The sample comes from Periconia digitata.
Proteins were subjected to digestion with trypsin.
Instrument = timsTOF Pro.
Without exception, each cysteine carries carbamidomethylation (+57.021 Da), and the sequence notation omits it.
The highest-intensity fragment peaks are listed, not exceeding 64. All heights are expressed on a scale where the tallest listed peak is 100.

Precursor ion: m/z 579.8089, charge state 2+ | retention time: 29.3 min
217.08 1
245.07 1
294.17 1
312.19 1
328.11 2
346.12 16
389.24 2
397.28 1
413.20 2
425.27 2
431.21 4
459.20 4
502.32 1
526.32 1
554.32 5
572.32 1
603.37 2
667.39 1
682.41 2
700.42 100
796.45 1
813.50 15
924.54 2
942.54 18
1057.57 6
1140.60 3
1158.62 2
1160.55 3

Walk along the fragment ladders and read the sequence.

The precursor's neutral mass is 1157.603 Da, given m/z 579.8089 and charge 2+.

y ions: C-terminus first, starting mass water plus a proton (19.018):
y 389.24: +370.22 = a gap (residues unknown)
y 502.32: +113.08 = L/I
y 603.37: +101.05 = T
y 700.42: +97.05 = P
y 813.50: +113.08 = L/I
y 942.54: +129.04 = E
y 1057.57: +115.03 = D
Last y ion to whole peptide (MH+): 101.04 = T

From the N-terminus, the b series, with one proton (1.007) as its origin:
b2 217.08: +216.07 = possibly D + T, or E + S (order not shown)
b3 346.12: +129.04 = E
b4 459.20: +113.08 = L/I

Together the steps give TDELPTL<370.22>, with each open stretch written as its mass. Read L as L or I.

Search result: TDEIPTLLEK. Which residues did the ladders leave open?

370.22 Da is LEK, whose residues add up to 370.222.
The whole peptide comes to 1157.618 Da, against 1157.603 measured.

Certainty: 0.99
Labelled peaks:
y3	389.24
y4	502.32
y5	603.37
y6	700.42
y7	813.50
y8	942.54
y9	1057.57
b2	217.08
b3	346.12
b4	459.20
y6-H2O	682.41
y8-H2O	924.54
b3-H2O	328.11
a4	431.21
precursor	1158.62
int(IPT)	312.19
int(IPTL)	425.27
int(PTLLE)	554.32